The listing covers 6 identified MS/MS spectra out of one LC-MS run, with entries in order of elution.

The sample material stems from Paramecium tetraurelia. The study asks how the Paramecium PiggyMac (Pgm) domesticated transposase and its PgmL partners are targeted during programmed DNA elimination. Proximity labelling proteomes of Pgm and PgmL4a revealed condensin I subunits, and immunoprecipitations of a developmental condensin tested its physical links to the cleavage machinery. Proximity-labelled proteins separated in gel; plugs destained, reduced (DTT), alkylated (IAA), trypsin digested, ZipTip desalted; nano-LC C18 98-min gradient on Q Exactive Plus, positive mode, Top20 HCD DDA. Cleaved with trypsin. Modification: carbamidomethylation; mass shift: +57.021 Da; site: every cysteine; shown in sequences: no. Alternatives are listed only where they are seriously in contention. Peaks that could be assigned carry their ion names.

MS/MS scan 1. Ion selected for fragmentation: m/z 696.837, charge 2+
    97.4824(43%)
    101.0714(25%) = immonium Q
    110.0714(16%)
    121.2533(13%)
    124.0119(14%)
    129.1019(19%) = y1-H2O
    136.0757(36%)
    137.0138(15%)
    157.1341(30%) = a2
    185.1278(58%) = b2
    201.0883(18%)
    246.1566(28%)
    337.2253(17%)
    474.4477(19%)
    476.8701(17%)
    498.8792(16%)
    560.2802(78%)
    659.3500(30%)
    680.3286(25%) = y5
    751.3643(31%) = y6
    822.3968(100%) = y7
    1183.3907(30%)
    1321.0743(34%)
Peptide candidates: {"IAEEQAAFEQEK": "probable"}
Monoisotopic mass: 1391.6569 Da
Intensity explained: 40%
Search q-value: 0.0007

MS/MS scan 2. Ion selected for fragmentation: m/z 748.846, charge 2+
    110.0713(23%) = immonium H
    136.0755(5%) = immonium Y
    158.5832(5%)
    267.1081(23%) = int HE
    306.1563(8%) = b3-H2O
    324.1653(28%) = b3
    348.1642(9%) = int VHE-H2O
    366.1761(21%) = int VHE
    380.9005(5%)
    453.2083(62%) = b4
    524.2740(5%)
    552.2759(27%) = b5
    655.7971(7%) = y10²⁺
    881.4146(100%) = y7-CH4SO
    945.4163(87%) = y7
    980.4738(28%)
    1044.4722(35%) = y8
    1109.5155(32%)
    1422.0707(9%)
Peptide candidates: {"SVHEVPESFYM(ox)R": "probable"}
Monoisotopic mass: 1495.6766 Da
Intensity explained: 84%
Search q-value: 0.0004

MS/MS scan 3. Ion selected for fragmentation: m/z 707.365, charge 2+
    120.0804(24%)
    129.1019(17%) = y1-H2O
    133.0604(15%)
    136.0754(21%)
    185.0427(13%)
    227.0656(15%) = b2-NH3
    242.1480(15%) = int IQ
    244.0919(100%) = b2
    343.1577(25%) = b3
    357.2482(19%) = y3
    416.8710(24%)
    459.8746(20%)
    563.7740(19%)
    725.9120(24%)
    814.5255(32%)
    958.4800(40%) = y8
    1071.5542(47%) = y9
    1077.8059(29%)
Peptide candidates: {"DQVIQTDQEPIK": "probable"}
Monoisotopic mass: 1412.7147 Da
Intensity explained: 56%
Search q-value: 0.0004

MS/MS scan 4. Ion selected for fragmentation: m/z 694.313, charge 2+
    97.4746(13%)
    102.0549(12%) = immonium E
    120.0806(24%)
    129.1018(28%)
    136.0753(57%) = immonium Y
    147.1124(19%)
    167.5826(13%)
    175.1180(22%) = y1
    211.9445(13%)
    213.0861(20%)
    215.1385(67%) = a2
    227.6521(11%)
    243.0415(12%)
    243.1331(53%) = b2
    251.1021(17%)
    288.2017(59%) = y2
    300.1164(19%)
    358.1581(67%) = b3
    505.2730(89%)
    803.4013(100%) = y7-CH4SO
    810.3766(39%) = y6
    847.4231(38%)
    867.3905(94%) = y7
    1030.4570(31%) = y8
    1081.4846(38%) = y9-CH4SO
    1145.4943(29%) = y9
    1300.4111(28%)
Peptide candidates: {"LEDYGPYM(ox)DLR": "confident"}
Monoisotopic mass: 1386.6126 Da
Intensity explained: 66%
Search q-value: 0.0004

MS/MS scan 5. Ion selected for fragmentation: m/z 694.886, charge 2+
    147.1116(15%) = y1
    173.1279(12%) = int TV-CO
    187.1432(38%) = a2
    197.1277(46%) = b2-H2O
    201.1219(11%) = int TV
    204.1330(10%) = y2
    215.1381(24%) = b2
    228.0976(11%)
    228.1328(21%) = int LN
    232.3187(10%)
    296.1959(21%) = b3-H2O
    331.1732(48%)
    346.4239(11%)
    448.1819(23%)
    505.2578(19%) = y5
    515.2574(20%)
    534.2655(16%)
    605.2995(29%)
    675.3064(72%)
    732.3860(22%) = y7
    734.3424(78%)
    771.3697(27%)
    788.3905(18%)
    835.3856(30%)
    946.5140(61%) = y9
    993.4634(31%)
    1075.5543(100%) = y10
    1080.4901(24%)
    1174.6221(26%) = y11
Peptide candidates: {"ITVETLNISDVGK": "confident"}
Monoisotopic mass: 1387.7559 Da
Intensity explained: 49%
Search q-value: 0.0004

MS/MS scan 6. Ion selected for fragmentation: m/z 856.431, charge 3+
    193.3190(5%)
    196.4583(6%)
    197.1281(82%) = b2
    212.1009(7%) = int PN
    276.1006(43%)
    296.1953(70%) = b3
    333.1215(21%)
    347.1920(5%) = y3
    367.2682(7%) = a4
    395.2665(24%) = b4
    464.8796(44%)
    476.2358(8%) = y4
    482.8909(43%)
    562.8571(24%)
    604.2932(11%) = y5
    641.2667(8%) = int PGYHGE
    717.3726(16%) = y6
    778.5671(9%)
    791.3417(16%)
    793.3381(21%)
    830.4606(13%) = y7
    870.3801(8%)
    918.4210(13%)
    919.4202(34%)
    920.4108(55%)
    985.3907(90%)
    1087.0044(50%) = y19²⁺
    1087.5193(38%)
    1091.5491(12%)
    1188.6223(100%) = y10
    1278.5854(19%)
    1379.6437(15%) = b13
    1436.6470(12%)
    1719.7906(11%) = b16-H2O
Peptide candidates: {"VPVVPGYHGETQDPNFLLQEAEK": "probable"}
Monoisotopic mass: 2566.2704 Da
Intensity explained: 45%
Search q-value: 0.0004